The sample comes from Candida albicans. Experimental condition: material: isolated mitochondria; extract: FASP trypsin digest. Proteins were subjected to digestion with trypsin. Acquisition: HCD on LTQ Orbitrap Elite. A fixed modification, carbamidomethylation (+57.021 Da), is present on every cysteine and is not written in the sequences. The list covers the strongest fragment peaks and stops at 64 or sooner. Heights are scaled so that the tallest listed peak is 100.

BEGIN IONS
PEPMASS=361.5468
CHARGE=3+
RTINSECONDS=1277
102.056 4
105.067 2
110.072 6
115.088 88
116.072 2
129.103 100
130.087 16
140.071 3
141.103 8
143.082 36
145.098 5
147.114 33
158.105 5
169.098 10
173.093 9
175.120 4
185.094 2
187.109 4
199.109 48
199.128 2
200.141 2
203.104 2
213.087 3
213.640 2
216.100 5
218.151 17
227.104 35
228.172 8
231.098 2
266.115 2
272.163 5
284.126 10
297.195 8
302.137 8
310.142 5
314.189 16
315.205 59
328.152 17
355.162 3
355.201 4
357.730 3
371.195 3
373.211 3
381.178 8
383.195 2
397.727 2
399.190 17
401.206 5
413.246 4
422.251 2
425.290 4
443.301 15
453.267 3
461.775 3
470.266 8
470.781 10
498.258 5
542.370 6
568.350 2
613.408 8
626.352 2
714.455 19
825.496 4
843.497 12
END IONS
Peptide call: AAPETAVKPAK, almost certain
Chemical formula: C48H83N13O15
Calculated mass: 1081.6132 Da
Error: +5.0 ppm
Explained intensity: 91%
Bond coverage: 9 of 10
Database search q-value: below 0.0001
Protein: Cytochrome c oxidase subunit 4, mitochondrial (COX4, Q5ALV5)
Position in protein: 28-38
Stretches of unproven order: none
Explained peaks:
y1: 147.114
y2: 218.151
y3: 315.205
y3^2: 158.105
y4: 443.301
y5: 542.370
y6: 613.408
y7: 714.455
y7^2: 357.730
y8: 843.497
y8^2: 422.251
y9^2: 470.781
y9^3: 314.189
b2: 143.082
y1-18: 129.103
y1-17: 130.087
y2-18: 200.141
y3-18: 297.195
y4-18: 425.290
y4-17^2: 213.640
y8-18: 825.496
y8-18^2: 413.246
y9-18^2: 461.775
a2: 115.088
internal AP-28: 141.103
internal TA-28: 145.098
internal AP: 169.098
internal TA: 173.093
internal PE-28: 199.109
internal ET-28: 203.104
internal ET-18: 213.087
internal PE: 227.104
internal VK: 228.172
internal ET: 231.098
internal TAV: 272.163
internal ETA-18: 284.126
internal ETA: 302.137
internal PET-18: 310.142
internal PET: 328.152
internal APET: 399.190
internal ETAV: 401.206
internal PETAV: 498.258
internal PETAVK: 626.352
immonium E: 102.056